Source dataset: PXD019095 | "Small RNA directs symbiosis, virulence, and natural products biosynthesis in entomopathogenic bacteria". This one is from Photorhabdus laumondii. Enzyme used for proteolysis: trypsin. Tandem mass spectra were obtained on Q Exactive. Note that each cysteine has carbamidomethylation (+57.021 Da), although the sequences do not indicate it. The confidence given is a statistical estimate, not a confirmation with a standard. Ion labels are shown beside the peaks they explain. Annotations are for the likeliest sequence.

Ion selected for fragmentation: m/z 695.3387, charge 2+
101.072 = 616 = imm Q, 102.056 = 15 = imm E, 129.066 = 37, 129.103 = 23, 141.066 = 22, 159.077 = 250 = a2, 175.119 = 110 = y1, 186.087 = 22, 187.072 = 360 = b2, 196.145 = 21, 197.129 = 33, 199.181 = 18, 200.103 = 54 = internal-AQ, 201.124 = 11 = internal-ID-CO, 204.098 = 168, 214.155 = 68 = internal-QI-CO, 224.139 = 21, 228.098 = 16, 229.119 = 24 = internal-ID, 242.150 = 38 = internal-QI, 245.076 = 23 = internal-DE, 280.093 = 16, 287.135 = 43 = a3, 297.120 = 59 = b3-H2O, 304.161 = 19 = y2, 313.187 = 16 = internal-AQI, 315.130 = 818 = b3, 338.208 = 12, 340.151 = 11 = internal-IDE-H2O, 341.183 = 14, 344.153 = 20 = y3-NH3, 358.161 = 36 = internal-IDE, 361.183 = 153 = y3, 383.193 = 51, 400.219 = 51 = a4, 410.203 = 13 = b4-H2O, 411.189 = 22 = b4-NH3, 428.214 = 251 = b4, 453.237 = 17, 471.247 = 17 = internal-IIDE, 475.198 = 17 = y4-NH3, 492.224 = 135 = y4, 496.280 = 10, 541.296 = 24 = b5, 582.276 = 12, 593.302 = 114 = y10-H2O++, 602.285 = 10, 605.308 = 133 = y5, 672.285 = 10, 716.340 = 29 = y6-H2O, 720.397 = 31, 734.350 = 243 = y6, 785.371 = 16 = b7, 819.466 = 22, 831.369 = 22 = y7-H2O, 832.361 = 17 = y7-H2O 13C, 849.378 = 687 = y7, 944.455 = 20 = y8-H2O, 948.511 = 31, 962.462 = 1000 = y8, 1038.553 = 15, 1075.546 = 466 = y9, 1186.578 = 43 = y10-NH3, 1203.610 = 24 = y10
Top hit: DAQIIDELMGER (prob. 0.99)
PTMs: none; Formula: C57H96N16O22S; Monoisotopic mass: 1388.6606 Da; Explained intensity: 91%; Neutral mass: 1388.663 Da; Residues whose order the peaks leave open: D1-A2
Probably mixed in: IKVPDIGADEVEVTEIMVK, charge 3, m/z 695.71; its peaks: y6 720.397, y7 819.466, y8 948.511, b10 1038.553